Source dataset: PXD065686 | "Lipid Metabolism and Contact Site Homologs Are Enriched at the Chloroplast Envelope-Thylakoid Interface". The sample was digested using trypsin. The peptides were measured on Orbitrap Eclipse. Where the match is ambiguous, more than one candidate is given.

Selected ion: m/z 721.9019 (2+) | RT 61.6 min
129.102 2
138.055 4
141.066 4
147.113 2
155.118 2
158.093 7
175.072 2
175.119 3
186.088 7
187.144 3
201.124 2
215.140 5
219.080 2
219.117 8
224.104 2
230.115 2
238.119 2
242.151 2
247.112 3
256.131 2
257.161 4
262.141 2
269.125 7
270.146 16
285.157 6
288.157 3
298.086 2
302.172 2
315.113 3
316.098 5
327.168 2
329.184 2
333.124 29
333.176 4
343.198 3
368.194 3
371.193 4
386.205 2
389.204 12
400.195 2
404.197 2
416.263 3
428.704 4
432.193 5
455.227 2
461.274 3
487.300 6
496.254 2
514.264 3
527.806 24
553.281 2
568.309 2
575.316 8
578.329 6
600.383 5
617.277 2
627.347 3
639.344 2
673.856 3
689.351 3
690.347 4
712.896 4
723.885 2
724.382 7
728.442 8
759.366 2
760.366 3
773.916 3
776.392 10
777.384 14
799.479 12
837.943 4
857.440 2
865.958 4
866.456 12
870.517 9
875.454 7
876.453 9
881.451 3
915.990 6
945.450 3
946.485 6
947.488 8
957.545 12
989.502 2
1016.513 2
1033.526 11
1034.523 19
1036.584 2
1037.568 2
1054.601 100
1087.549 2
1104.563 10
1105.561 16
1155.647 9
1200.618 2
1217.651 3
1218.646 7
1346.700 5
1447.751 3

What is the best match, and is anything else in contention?
SSLTPSAAQLALQR [near certain]

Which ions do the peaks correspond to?
1054.60 [y10]; 527.81 [y10++]; 270.15 [b3-H2O]; 957.55 [y9]; 389.20 [b4]; 799.48 [y7]; 1155.65 [y11]; 870.52 [y8]; 728.44 [y6]; 158.09 [y1-NH3]; 487.30 [y4]; 578.33 [y11++]; 215.14 [internal LT]; 600.38 [y5]; 371.19 [b4-H2O]; 712.90 [p-H2O++]; 175.12 [y1]; 288.16 [b3]; 416.26 [y3]; 187.14 [internal LT-CO]; 568.31 [internal PSAAQL]; 175.07 [b2]; 230.12 [internal SAA]; 1037.57 [y10-NH3]; 242.15 [internal QL]; 256.13 [internal PSA]; 1036.58 [y10-H2O]; 455.23 [internal PSAAQ]; 201.12 [internal SL]; 238.12 [internal PSA-H2O]; 327.17 [internal PSAA]; 302.17 [internal SLT]
Another precursor seems to contribute: NAM(ox)VGGAVTGALASAVSNNKADK (3+, m/z 721.37): 147.11 [y1]; 186.09 [b2]; 262.14 [y2]; 333.12 [b3]; 333.18 [y3]; 432.19 [b4]; 461.27 [y4]; 575.32 [y5]; 776.39 [y7]; 875.45 [y8]; 945.45 [b11]; 1033.53 [y10]; 1104.56 [y11]; 1217.65 [y12]